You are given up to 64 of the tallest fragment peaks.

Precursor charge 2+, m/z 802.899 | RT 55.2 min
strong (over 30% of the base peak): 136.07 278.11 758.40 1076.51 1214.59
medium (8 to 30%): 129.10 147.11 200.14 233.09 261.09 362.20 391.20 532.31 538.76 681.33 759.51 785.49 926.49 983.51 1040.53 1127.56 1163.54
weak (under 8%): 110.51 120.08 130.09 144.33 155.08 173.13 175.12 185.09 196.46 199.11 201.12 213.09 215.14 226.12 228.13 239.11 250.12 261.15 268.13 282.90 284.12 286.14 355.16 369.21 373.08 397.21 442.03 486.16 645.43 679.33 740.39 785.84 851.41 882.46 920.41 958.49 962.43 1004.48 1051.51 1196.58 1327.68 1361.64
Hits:
#1 YNISSGGPAPEGITNK - firm
Modifications: none
Calculated monoisotopic mass: 1603.7842 Da
Share of listed intensity explained: 67%
Bond coverage: 11 of 15
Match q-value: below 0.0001
From protein: Phosphoglucomutase 1 (efcab7, A0A671W646)
Position in protein: 213-228
Precursor neutral mass: 1603.783 Da
Order taken from the database: Y1-N2, P8-A9, P10-E11, G12-I13
Identified fragments: 147.11: y1, 261.15: y2, 362.20: y3, 532.31: y5, 758.40: y7, 926.49: y9, 983.51: y10, 1040.53: y11, 1127.56: y12, 1214.59: y13, 1327.68: y14, 278.11: b2, 391.20: b3, 129.10: y1-H2O, 130.09: y1-NH3, 740.39: y7-H2O, 1196.58: y13-H2O, 261.09: b2-NH3, 250.12: a2, 155.08: GP internal, 173.13: IS-CO internal, 200.14: NI-CO internal, 201.12: IS internal, 215.14: IT internal, 226.12: GPA internal, 228.13: NI internal, 284.12: PEG internal, 355.16: APEG internal, 397.21: PEGI internal, 136.07: imm. Y

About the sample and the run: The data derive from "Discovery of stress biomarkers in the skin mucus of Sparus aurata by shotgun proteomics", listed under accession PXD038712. The specimen is from Sparus aurata. Experimental condition: material: skin mucus; treatment: hypoxia. The protease used was trypsin. Acquisition was done on Q Exactive.